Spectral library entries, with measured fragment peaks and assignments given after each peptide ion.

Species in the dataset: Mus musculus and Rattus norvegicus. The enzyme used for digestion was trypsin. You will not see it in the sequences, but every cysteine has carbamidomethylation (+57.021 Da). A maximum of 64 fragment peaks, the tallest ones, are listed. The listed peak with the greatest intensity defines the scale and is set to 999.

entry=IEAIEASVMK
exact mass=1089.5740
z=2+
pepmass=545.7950
m/z       INTENSITY ion
=============================
101.071   82
102.055   126       immonium E
110.071   117
115.087   241
120.081   190
123.117   243
129.065   88
129.102   324       y1-18
130.086   106       y1-17
136.075   215
145.049   75
147.112   168       y1
157.097   61
157.133   150       int. AI-28
158.092   49
173.090   56        int. EA-28
173.128   52
175.118   137
185.128   99        int. AI
197.128   78
201.087   59        int. EA
202.107   937
210.024   79
211.961   108
215.139   999       a2
226.081   50
229.156   57
240.135   53
243.106   62
243.133   822       b2
268.165   61
270.145   67
278.153   215       y2
294.180   84
298.138   75
314.170   443       b3
346.148   595
369.173   70
377.220   78        y3
379.206   53
379.709   146
403.234   166
455.232   76
464.251   149       y4
472.239   68
482.260   110
535.290   239       y5
536.796   55
553.295   106
571.316   87
583.271   55
590.320   104
646.318   49        y6-18
661.355   93
664.330   460       y6
702.396   125
758.408   322
777.414   211       y7
813.426   49        b8
830.451   70
845.429   48
848.451   908       y8
959.482   87        y9-18
977.495   330       y9
Confidence in the match: very high, 99%

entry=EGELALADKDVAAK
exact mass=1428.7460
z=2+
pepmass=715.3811
m/z       INTENSITY ion
=============================
102.055   174       a1
129.102   307       y1-18
130.050   146
130.086   193       y1-17
147.112   469       y1
157.133   65        int. LA-28
169.061   184       b2-18
169.097   83
185.129   152       int. LA
187.071   220       b2
201.122   78        y2-17
211.589   93
215.138   89        int. EL-28
218.149   331       y2
243.133   141       int. EL
270.108   150
288.118   71        a3
289.186   206       y3
298.103   410       b3-18
298.138   71
300.154   144       int. GEL
316.113   806       b3
342.129   134
365.180   199
371.191   106       int. GELA
383.191   116
387.150   149
388.254   316       y4
401.201   69        a4
411.186   317       b4-18
429.198   157       b4
430.190   67        int. ADKD
443.257   75
455.212   97
465.764   143       y9^2+
472.237   136       a5
482.223   353       b5-18
500.233   264       b5
501.287   265       y10^2+
503.281   138       y5
529.262   126
557.825   310       y11^2+
594.841   101
600.292   182
613.323   117       b6
614.314   106
622.342   76        y12^2+
631.377   260       y6
642.339   88
650.857   135       y13^2+
671.339   133
706.374   442       precursor-18^2+
713.381   219
746.401   365       y7
784.419   238
817.437   875       y8
855.452   84
930.521   999       y9
1001.560  914       y10
1024.491  101       b10-18
1042.510  149       b10
1114.644  226       y11
1141.571  77        b11
1212.603  74        b12
Confidence in the match: very high, 99%

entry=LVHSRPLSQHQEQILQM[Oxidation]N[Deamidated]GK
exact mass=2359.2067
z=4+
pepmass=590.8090
m/z       INTENSITY ion
=============================
101.071   437       immonium Q
110.071   881       immonium H
129.102   614       y1-18
130.086   138       y1-17
147.112   230       y1
157.133   215
175.118   210
185.128   162
185.164   999       a2
204.134   651       y2
210.024   206
213.159   203       b2
242.149   148       int. QI
258.107   148       int. QE
319.160   247       y3
350.217   152       b3
357.852   177
400.866   185
434.221   165
443.552   328
458.247   184
466.188   208
471.583   154       b12^3+
472.247   197
485.272   168
504.940   144
514.270   461       b13^3+
533.513   145
536.274   246
538.283   143
541.803   424
564.323   143
576.245   149
577.221   190       y5-17
578.320   128       b10^2+
581.778   167
582.331   164
585.308   168
586.820   140
594.253   230       y5
600.797   348
642.352   238       b11^2+
643.340   249       y6-64
664.823   454
689.349   170
690.020   169
695.364   250
706.365   181
706.873   316       b12^2+
707.346   640       y6
711.014   258
715.374   159
716.692   395       y18^3+
721.368   195
728.868   231
756.410   140
762.380   136       b13-17^2+
770.901   638       b13^2+
793.390   219
806.423   222
820.420   216       y7
827.443   259       b14^2+
828.909   238
1018.578  180       b9
Confidence in the match: very high, 99%